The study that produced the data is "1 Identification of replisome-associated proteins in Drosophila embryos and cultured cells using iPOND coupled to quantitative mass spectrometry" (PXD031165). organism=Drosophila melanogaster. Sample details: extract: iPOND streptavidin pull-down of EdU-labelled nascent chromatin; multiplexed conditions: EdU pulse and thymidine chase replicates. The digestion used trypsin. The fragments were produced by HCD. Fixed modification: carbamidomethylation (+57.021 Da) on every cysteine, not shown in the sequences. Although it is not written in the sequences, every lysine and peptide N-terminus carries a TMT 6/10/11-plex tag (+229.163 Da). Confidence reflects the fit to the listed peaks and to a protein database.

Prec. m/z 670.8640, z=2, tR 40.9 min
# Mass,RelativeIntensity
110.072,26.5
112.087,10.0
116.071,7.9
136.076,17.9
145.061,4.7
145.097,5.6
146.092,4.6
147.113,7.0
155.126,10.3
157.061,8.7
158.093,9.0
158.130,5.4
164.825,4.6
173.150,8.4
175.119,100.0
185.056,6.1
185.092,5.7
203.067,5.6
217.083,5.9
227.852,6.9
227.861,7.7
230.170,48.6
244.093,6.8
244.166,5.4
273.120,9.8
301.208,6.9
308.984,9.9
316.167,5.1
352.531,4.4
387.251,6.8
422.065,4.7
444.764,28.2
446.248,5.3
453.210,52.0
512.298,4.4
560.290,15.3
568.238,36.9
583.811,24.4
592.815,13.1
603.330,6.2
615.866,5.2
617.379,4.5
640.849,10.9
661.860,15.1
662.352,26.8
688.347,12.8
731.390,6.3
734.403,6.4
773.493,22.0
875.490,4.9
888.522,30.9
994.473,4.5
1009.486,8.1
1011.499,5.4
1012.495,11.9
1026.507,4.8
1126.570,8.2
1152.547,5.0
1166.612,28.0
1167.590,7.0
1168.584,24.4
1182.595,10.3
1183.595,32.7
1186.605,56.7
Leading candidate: AKDDYDR, 65%
Peak annotations: 112.087 = imm. R-NH3, 136.076 = imm. Y, 158.093 = y1-NH3+, 175.119 = y1+, 230.170 = intact tag, 273.120 = y2-NH3+, 301.208 = b1+, 444.764 = b4++, 453.210 = y3+, 568.238 = y4+, 583.811 = b6++, 661.860 = p-H2O++, 662.352 = p-NH3++, 773.493 = b3+, 888.522 = b4+, 1166.612 = b6+